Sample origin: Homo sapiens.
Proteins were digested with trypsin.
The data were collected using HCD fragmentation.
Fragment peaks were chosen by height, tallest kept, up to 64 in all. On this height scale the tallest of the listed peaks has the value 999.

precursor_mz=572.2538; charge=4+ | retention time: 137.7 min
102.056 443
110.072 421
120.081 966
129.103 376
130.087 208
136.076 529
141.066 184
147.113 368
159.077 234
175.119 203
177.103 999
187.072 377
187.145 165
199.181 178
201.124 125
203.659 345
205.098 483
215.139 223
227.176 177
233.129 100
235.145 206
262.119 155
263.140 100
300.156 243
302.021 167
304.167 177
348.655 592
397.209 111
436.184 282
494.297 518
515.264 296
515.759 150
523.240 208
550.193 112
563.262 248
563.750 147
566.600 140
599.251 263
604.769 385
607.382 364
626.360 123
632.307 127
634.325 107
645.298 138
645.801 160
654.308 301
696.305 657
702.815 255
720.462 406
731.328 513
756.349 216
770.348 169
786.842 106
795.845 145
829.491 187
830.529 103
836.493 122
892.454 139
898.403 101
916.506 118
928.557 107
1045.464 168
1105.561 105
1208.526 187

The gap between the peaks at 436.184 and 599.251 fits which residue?
Gap of 163.067 observed, consistent with residue mass 163.063 for tyrosine (Y).

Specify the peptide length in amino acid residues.
Residue count: 19.

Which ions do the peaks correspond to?
102.06 -> E immonium, 110.07 -> H immonium, 120.08 -> F immonium, 129.10 -> y1-H2O, 130.09 -> y1-NH3, 136.08 -> Y immonium, 147.11 -> y1, 348.66 -> y5²⁺, 436.18 -> y3, 515.26 -> b9²⁺, 563.26 -> b15³⁺, 599.25 -> y4, 632.31 -> b6, 645.30 -> b11²⁺, 645.80 -> b11²⁺ iso1, 696.31 -> y5, 702.82 -> b12²⁺, 731.33 -> b13²⁺, 786.84 -> b14-H2O²⁺, 795.85 -> b14²⁺, 892.45 -> b8

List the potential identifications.
KPFGN[Deamidated]SLFHMEDGEPYC[Carbamidomethyl]EK 90%

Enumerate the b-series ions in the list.
b6, b8, b9, b11, b12, b13, b14 and b15.

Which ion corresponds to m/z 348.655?
Peak m/z 348.655 -> y5²⁺: the last 5 residues (PYCEK), charge 2+.